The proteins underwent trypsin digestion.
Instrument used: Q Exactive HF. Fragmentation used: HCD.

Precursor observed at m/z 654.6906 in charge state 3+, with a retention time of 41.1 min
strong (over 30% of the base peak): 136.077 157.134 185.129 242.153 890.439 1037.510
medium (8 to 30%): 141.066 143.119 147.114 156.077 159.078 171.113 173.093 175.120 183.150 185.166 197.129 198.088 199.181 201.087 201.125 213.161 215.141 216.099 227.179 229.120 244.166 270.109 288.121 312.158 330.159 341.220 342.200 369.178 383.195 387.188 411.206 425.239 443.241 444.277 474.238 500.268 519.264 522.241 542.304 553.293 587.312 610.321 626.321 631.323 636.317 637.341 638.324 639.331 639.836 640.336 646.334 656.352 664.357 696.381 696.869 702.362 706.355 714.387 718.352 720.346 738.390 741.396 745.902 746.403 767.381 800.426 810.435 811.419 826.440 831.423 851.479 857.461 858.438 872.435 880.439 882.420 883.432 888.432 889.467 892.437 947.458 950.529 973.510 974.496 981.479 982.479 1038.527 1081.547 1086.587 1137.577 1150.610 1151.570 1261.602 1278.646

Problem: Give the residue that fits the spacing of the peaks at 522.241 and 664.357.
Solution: A difference of 142.116 is observed; it matches lysine (K) with methylation, residue mass 142.111.

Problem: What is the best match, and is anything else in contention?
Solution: ALGTEVIQLFPEK(me)GNM(ox)GK
Probability: 85%

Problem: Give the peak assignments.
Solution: {"a2": 157.134, "y8": 890.439, "b2": 185.129, "y9": 1037.510, "b3": 242.153, "y16 2+": 889.467, "y12 2+": 696.381, "y1": 147.114, "int. GTE-H2O": 270.109, "y10": 1150.610, "int. GTEV": 387.188, "int. GTE": 288.121, "y11-NH3 2+": 631.323, "y11 2+ M+1": 640.336, "y6": 664.357, "y11 2+": 639.836, "int. VIQ": 341.220, "y14 2+": 810.435, "y13 2+ M+1": 746.403, "y9 2+": 519.264, "y11": 1278.646, "y16-H2O 2+": 880.439, "y11-NH3": 1261.602, "y13 2+": 745.902, "y8-H2O": 872.435, "b6-H2O": 553.293, "y5": 522.241}

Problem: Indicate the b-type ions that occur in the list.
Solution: b2 and b3.

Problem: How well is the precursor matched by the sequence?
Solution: The computed m/z is 654.6837; the error is therefore +10.6 ppm.